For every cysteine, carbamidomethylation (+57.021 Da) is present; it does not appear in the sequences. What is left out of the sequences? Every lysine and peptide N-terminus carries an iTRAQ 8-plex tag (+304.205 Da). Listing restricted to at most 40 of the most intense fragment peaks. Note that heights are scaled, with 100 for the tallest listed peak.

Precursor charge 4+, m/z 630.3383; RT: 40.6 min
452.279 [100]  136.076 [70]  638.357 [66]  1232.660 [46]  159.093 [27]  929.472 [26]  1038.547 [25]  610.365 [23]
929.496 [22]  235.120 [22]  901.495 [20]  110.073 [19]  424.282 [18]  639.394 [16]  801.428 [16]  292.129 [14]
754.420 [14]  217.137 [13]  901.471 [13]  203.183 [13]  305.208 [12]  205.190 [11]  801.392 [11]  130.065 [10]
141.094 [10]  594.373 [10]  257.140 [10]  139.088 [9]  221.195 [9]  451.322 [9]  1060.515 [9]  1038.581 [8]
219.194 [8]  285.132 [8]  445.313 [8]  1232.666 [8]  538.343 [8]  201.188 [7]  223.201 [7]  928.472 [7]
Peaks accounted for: [(451.322, "y_1 +K"), (538.343, "y_2 +S"), (639.394, "y_3 +T"), (754.420, "y_4 +D"), (901.495, "y_5 +F"), (1038.547, "y_6 +H"), (1232.660, "y_8 +PP"), (452.279, "b_1 +F"), (638.357, "b_2 +W"), (801.428, "b_3 +Y"), (929.472, "b_4 +Q"), (1060.515, "b_5 +M"), (424.282, "a_1"), (610.365, "a_2"), (257.140, "internal HF-CO"), (285.132, "internal HF"), (292.129, "internal YQ"), (110.073, "immonium H"), (136.076, "immonium Y"), (159.093, "immonium W"), (305.208, "tag ion")]
Suggested sequence: FWYQMILPPHFDTSK (confidence 0.99)
Modified residues: only the fixed ones | Formula: C107[13C]14H176N26[15N]2O28S | Calculated mass: 2517.3340 Da | Precursor mass error: -3.9 ppm | Share of listed intensity explained: 73% | Bond coverage: 12 of 14 | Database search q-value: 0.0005 | Protein match: Dipeptidyl peptidase 4 (DPP4, Q9N2I7) | Protein positions: 523-537 | Taxon: Felis catus | Residues whose order the peaks leave open: none

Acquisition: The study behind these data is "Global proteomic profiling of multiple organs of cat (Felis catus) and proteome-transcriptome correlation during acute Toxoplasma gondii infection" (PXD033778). Source species: Felis catus. The sample: time: 7 days post-infection. Proteins were proteolysed with trypsin. Instrument for these spectra: TripleTOF 5600.